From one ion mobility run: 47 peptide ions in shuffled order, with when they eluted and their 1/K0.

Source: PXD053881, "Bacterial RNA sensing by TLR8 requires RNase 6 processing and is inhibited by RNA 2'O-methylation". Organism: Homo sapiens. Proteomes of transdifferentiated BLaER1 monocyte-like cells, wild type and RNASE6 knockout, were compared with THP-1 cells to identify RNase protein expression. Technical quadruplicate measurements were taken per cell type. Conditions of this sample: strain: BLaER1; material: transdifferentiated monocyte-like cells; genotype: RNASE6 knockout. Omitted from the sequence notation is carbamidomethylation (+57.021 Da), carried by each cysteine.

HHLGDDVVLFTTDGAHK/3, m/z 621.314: 41.2 min, 1/K0 0.880
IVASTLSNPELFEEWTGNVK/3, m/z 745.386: 84.2 min, 1/K0 0.980
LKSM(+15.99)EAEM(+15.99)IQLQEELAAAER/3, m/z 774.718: 61.2 min, 1/K0 0.924
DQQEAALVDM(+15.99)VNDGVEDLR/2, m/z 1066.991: 61.0 min, 1/K0 1.180
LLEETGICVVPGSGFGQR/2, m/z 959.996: 71.5 min, 1/K0 1.137
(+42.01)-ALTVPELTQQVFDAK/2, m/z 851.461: 85.6 min, 1/K0 1.132
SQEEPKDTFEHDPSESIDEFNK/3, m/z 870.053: 44.9 min, 1/K0 0.941
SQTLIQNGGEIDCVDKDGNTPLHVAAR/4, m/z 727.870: 53.5 min, 1/K0 0.978
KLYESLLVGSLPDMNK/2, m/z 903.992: 72.3 min, 1/K0 1.133
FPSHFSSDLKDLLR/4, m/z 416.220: 68.4 min, 1/K0 0.776
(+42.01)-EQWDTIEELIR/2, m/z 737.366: 89.5 min, 1/K0 0.986
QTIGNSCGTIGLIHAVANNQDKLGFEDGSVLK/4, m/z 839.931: 76.4 min, 1/K0 1.008
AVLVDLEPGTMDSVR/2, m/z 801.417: 67.1 min, 1/K0 1.031
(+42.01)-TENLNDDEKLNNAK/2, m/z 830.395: 19.1 min, 1/K0 1.073
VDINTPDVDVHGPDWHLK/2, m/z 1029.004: 62.4 min, 1/K0 1.179
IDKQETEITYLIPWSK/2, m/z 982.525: 76.7 min, 1/K0 1.188
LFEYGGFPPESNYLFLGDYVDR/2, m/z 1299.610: 90.6 min, 1/K0 1.326
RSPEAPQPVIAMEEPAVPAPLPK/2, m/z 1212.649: 68.5 min, 1/K0 1.314
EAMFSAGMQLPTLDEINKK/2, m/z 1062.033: 76.9 min, 1/K0 1.265
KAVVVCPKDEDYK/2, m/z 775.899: 10.8 min, 1/K0 1.003
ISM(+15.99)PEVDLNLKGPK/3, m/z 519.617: 51.8 min, 1/K0 0.831
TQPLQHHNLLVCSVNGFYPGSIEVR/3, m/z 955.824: 70.0 min, 1/K0 1.017
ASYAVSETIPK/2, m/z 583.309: 33.1 min, 1/K0 0.912
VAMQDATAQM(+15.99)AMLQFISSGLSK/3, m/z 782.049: 89.4 min, 1/K0 0.906
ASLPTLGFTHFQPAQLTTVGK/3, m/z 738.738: 77.9 min, 1/K0 0.897
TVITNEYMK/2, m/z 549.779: 29.3 min, 1/K0 0.912
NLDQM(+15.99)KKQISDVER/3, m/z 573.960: 48.3 min, 1/K0 0.821
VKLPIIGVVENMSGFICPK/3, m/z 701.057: 90.5 min, 1/K0 0.918
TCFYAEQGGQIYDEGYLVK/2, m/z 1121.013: 69.2 min, 1/K0 1.216
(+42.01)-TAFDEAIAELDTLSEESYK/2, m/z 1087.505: 94.4 min, 1/K0 1.187
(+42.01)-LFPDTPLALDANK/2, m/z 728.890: 86.7 min, 1/K0 1.006
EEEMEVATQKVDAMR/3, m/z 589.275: 34.0 min, 1/K0 0.860
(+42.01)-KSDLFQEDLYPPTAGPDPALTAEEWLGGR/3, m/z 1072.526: 90.0 min, 1/K0 1.076
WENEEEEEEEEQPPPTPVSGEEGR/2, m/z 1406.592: 44.0 min, 1/K0 1.291
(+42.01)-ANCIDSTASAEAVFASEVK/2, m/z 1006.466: 72.8 min, 1/K0 1.283
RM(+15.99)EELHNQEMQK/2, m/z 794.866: 6.3 min, 1/K0 1.004
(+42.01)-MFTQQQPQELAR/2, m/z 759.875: 59.6 min, 1/K0 0.997
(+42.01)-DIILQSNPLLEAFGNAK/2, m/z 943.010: 93.3 min, 1/K0 1.154
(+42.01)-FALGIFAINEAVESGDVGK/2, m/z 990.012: 95.4 min, 1/K0 1.229
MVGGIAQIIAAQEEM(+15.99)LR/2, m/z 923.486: 84.1 min, 1/K0 1.121
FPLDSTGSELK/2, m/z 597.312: 46.1 min, 1/K0 0.908
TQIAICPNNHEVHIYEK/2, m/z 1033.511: 38.6 min, 1/K0 1.178
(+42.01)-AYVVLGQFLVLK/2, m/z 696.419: 92.2 min, 1/K0 1.023
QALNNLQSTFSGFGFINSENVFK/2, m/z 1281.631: 89.0 min, 1/K0 1.317
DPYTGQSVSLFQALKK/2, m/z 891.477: 68.1 min, 1/K0 1.199
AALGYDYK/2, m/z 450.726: 22.3 min, 1/K0 0.799
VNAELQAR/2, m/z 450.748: 10.4 min, 1/K0 0.803